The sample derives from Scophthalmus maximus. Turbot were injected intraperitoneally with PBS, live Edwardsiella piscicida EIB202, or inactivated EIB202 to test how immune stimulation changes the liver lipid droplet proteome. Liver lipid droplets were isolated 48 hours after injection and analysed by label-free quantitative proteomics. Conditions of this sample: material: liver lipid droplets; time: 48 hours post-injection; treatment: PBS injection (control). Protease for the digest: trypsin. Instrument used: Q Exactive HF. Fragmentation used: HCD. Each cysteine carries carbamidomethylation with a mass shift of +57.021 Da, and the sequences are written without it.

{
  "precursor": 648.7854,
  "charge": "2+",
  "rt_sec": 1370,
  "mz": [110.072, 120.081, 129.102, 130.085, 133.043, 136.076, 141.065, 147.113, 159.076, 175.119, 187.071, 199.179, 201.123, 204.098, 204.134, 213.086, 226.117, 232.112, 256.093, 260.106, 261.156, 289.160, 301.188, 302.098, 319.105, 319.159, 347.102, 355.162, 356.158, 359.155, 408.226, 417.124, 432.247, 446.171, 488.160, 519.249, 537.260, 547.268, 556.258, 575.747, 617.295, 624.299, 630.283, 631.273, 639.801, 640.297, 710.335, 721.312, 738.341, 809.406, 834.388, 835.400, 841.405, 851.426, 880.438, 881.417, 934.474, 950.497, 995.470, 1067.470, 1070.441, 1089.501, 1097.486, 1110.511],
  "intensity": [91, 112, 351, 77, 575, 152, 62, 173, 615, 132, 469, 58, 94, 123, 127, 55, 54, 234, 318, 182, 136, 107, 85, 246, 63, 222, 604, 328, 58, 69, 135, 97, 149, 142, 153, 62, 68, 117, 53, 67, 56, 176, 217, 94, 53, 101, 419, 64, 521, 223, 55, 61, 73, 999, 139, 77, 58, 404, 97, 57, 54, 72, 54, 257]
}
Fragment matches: y1 (147.113), y2 (204.134), y3 (319.159), y4 (432.247), y5 (547.268), y6 (710.335), y7 (809.406), y8 (880.438), y9 (995.470), y10 (1110.511), b2 (187.071), b3 (302.098), b4 (417.124), b5 (488.160), y1-H2O (129.102), y1-NH3 (130.085), a2 (159.076), imm. Y (136.076)
What it could be:
* DADDAVYDLN[Deamidated]GK: 99%
Monoisotopic mass: 1295.5517 Da
Error: +3.5 ppm
Matched intensity: 36%
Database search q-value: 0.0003
Observed mass: 1295.556 Da
Order taken from the database: D1-A2